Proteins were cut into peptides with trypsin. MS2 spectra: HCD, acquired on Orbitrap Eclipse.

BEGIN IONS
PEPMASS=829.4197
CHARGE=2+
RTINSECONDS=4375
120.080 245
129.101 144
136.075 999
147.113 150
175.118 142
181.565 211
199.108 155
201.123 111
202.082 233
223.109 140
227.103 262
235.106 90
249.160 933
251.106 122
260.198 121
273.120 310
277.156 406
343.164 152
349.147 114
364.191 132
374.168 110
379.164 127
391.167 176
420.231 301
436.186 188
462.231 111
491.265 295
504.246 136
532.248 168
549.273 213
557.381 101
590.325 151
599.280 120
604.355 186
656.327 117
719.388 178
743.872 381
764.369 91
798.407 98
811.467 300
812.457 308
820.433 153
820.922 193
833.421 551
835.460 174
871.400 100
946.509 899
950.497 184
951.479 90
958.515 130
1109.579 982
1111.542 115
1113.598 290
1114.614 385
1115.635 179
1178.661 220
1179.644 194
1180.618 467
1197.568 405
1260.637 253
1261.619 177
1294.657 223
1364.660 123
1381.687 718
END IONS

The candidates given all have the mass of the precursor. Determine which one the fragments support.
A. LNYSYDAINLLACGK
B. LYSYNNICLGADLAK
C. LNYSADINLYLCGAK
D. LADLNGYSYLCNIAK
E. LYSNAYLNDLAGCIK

Answer: E
Per candidate, the matched b and y ions number 4 for A, 5 for B, 5 for C, 1 for D and 15 for E.

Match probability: 99%
Fragment assignments: 136.075 [imm. Y], 1109.579 [y10], 249.160 [a2], 946.509 [y9], 1381.687 [y13], 833.421 [y8], 1180.618 [y11], 277.156 [b2], 273.120 [internal SNA], 420.231 [y4], 491.265 [y5], 202.082 [internal SN], 1294.657 [y12], 549.273 [b5], 820.922 [prec-NH3²⁺], 436.186 [internal YSNA], 604.355 [y6], 719.388 [y7], 532.248 [b5-NH3], 820.433 [prec-H2O²⁺], 343.164 [internal LND], 147.113 [y1], 223.109 [internal YS-CO], 364.191 [b3], 1364.660 [y13-NH3], 251.106 [internal YS], 260.198 [y2], 764.369 [y14-NH3²⁺]